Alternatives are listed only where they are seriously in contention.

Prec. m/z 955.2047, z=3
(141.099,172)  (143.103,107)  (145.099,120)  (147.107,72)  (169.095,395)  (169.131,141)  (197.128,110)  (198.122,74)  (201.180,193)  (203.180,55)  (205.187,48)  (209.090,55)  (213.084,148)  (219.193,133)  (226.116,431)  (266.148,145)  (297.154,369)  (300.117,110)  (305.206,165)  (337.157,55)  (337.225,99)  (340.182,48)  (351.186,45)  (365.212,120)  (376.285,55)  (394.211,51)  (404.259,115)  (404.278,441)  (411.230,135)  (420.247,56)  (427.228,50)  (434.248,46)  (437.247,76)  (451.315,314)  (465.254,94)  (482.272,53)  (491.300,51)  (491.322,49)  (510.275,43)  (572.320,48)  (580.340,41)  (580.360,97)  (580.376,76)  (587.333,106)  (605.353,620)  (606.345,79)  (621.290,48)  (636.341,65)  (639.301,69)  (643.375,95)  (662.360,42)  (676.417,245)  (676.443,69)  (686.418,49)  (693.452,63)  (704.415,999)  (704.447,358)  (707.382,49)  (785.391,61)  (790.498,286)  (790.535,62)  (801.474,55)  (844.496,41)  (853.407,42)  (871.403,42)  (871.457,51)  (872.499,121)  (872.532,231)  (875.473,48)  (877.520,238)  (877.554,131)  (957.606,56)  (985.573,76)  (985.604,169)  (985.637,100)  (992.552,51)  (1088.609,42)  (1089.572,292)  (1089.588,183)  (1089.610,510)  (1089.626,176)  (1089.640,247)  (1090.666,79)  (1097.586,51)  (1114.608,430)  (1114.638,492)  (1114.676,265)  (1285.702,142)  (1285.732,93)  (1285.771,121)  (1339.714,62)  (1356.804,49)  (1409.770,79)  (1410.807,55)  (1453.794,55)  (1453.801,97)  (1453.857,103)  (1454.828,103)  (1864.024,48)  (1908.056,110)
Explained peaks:
b4	704.42
b3	605.35
y7	1089.61
b8	1114.64
b1	404.28
int. PQA	297.15
y1	451.32
y4	790.50
y3-NH3	676.42
y5	877.52
b7	985.60
int. PAP	266.15
b6	872.50
int. PDS	300.12
y11	1453.80
y2	580.36
y9++	643.38
y9	1285.73
int. PDSPLE	639.30
y3	693.45
a7	957.61
a1	376.29
b11	1410.81
b5	801.47
y6	992.55
b2	491.32
b4-H2O	686.42
y14++	875.47
Match: [iTRAQ8plex]-VSNVPALEPQAPAPVPDSPLEK[iTRAQ8plex]
Certainty: almost certain
Could also be: n/a
Modified residues: an iTRAQ 8-plex tag on the N-terminus and an iTRAQ 8-plex tag on K22
Molecular formula: C115[13C]14H211N31[15N]2O39
Calculated monoisotopic mass: 2862.5952 Da
Precursor error: -1.0 ppm
Precursor neutral mass: 2862.592 Da

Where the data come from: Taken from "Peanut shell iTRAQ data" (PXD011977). Sample organism: Arachis hypogaea. Cleavage enzyme: trypsin. Which instrument? TripleTOF 5600.